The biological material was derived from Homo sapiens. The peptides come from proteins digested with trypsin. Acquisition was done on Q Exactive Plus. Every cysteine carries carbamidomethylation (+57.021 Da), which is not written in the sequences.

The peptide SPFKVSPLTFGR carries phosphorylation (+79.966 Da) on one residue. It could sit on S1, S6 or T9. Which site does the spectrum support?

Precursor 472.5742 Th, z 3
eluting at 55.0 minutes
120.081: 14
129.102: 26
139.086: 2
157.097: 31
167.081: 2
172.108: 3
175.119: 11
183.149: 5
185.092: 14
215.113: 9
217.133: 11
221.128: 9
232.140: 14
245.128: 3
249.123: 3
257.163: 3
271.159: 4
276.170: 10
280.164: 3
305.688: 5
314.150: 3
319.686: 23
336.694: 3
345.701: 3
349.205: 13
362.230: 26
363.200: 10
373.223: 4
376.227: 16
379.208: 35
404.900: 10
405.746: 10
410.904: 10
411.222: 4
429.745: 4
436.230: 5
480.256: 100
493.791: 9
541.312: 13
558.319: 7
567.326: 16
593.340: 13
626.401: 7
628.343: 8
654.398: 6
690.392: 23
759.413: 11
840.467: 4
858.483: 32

The modification sits at S6, so the peptide is SPFKVS(ph)PLTFGR. y4 at 480.256, y5 at 593.340 and y6 at 690.392: consistent with S6, not with T9. b2 at 185.092 and b5 2+ at 280.164: consistent with S6, not with S1.

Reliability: very strong, 99%
Explained peaks: F immonium (120.081), a2 (157.097), b2-H2O (167.081), y1 (175.119), b2 (185.092), y2-NH3 (215.113), PF-CO internal (217.133), TF-CO internal (221.128), y2 (232.140), PF internal (245.128), TF internal (249.123), b5-H2O 2+ (271.159), FK internal (276.170), b5 2+ (280.164), b3-H2O (314.150), y6-H2O 2+ (336.694), y6 2+ (345.701), b7-H3PO4 2+ (363.200), PFK internal (373.223), y3 (379.208), y8-H3PO4 2+ (429.745), y4 (480.256), y9-H3PO4 2+ (493.791), b5-H2O (541.312), y10-H3PO4 2+ (567.326), y5 (593.340), b6-H3PO4 (628.343), y6 (690.392), y7-H3PO4 (759.413), y8-H3PO4 (858.483)